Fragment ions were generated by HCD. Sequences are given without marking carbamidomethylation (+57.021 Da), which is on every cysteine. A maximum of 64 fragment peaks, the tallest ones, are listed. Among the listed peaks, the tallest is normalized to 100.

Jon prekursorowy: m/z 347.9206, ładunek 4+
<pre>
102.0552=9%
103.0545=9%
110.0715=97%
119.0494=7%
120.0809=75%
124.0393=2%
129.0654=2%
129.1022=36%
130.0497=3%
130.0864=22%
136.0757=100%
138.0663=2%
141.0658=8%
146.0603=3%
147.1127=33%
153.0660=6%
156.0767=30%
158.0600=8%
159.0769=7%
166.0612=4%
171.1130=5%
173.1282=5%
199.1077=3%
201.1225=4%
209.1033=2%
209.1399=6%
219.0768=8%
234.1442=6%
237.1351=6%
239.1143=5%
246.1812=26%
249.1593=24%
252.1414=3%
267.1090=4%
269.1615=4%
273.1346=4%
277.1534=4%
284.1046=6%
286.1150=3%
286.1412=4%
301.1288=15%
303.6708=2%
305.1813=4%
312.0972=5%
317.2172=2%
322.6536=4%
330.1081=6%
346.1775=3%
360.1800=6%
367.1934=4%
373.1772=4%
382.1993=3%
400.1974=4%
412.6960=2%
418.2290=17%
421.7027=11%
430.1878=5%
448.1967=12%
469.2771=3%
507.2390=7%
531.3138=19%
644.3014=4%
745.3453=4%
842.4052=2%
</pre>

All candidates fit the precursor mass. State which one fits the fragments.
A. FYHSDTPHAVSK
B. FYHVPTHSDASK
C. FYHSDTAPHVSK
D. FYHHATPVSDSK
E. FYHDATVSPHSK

B

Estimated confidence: 99%
Fragment annotation: 110.0715 [immonium H], 120.0809 [immonium F], 129.1022 [y1-H2O], 130.0864 [y1-NH3], 136.0757 [immonium Y], 141.0658 [int(AS-H2O)], 147.1127 [y1], 159.0769 [int(AS)], 171.1130 [int(PT-CO)], 199.1077 [int(PT)], 209.1399 [int(HV-CO)], 234.1442 [y2], 237.1351 [int(HV)], 239.1143 [int(TH)], 273.1346 [int(YH-CO)], 301.1288 [int(YH)], 305.1813 [y3], 322.6536 [y6++], 360.1800 [y10+++], 373.1772 [y7++], 400.1974 [int(YHV)], 412.6960 [y8-H2O++], 421.7027 [y8++], 430.1878 [b3-H2O], 448.1967 [b3], 507.2390 [y5], 644.3014 [y6], 745.3453 [y7], 842.4052 [y8]